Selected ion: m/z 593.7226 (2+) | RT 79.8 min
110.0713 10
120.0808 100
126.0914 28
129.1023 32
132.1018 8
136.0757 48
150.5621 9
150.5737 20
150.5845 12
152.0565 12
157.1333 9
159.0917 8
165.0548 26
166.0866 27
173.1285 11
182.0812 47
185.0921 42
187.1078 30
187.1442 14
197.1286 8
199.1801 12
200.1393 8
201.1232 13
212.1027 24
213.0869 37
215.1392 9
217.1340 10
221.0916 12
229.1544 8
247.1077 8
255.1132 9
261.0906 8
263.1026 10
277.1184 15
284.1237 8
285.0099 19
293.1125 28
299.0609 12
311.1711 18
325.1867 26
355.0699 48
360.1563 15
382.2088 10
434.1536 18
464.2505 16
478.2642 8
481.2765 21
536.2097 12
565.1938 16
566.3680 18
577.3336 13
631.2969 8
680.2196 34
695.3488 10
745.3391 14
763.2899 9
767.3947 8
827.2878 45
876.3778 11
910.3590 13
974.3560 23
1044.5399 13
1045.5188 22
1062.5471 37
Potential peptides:
1. DPFFDMHM(+15.99)M: medium, 65%
2. DPFFDMHMM(+15.99): very low, 35%
Neutral mass: 1185.431 Da
Annotated peaks (best match): 434.15 y3, 565.19 y4, 680.22 y5, 827.29 y6, 974.36 y7, 536.21 y8 2+, 213.09 b2, 360.16 b3, 763.29 y6-CH4SO, 910.36 y7-CH4SO, 185.09 a2, 110.07 immonium H, 120.08 immonium F

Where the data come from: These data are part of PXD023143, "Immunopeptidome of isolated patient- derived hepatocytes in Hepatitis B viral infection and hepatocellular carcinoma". The sample material stems from Homo sapiens. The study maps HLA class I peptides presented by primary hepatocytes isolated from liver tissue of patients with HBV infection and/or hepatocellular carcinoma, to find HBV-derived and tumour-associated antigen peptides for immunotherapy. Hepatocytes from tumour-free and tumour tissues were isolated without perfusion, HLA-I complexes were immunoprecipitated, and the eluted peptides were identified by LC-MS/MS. The analysis was done without digesting the sample with a protease. Setup: Orbitrap Fusion Lumos, HCD.